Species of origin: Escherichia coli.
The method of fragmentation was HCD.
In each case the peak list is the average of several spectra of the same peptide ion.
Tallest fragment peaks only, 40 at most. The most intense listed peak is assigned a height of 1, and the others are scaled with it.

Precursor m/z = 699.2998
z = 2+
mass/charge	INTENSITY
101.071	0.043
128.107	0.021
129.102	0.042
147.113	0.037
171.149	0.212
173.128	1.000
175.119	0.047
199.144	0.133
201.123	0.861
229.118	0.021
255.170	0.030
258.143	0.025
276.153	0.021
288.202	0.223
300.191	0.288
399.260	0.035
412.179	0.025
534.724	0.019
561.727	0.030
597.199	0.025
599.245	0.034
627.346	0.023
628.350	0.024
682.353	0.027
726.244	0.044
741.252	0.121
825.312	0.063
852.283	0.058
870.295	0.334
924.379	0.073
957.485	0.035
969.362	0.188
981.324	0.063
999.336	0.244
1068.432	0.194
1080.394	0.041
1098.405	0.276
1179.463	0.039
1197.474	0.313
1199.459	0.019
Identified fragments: y1 +K (147.113), y2 +E (276.153), y5 +GC[Glutathione]E (870.295), y6 +E (999.336), y7 +V (1098.405), y8 +V (1197.474), y8(2+) (599.245), b2 +TV (201.123), b3 +V (300.191), b4 +V (399.260), y1-H2O (129.102), y2-H2O (258.143), y5-H2O (852.283), y6-H2O (981.324), y7-H2O (1080.394), y8-H2O (1179.463), a2 (173.128), int. VV-CO (171.149), int. VV (199.144), int. VE (229.118)
Leading candidate: TVVVEGC[Glutathione]EEK
Match confidence: near certain, 99%
Modified residues: glutathionylation on C7
Chemical formula: C55H92N14O24S2
Calculated mass: 1396.5850 Da
Taxon: Escherichia coli